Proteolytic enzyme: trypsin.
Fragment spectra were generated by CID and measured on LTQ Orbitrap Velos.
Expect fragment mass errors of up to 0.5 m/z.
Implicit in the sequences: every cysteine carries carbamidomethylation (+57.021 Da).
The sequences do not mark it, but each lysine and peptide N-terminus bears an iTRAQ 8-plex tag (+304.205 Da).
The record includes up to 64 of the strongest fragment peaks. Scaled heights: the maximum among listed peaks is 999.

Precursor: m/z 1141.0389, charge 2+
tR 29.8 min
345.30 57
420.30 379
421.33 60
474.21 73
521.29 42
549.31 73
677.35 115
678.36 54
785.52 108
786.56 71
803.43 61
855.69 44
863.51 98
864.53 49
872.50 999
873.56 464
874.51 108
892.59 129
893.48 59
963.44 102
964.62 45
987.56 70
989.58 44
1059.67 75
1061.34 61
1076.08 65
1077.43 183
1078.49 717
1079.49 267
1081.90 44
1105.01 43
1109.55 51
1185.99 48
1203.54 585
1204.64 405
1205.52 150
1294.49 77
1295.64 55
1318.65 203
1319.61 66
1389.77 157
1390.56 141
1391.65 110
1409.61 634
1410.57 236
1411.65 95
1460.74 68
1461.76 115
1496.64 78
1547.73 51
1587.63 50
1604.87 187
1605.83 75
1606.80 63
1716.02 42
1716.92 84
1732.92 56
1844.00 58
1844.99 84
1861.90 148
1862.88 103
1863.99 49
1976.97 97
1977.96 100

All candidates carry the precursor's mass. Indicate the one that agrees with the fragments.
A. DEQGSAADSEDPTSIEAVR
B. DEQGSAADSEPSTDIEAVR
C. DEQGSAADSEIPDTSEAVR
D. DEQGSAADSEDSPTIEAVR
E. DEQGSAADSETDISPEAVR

Candidate D. Matches among the b and y ions: 20 for A, 20 for B, 19 for C, 22 for D and 18 for E.

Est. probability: 0.99
Explained peaks:
345.30 → y3
474.21 → y4
785.52 → y7
872.50 → y8
987.56 → y9
1203.54 → y11
1318.65 → y12
1389.77 → y13
1460.74 → y14
1547.73 → y15
1604.87 → y16
1732.92 → y17
1861.90 → y18
420.30 → b1
549.31 → b2
677.35 → b3
892.59 → b6
963.44 → b7
1078.49 → b8
1294.49 → b10
1409.61 → b11
1496.64 → b12
1844.00 → y18-H2O
803.43 → b5-H2O
521.29 → a2
421.33 → b1 13C
678.36 → b3 13C
786.56 → y7 13C
873.56 → y8 13C
893.48 → b6 13C
964.62 → b7 13C
1079.49 → b8 13C
1204.64 → y11 13C
1295.64 → b10 13C
1319.61 → y12 13C
1410.57 → b11 13C
1605.83 → y16 13C
1862.88 → y18 13C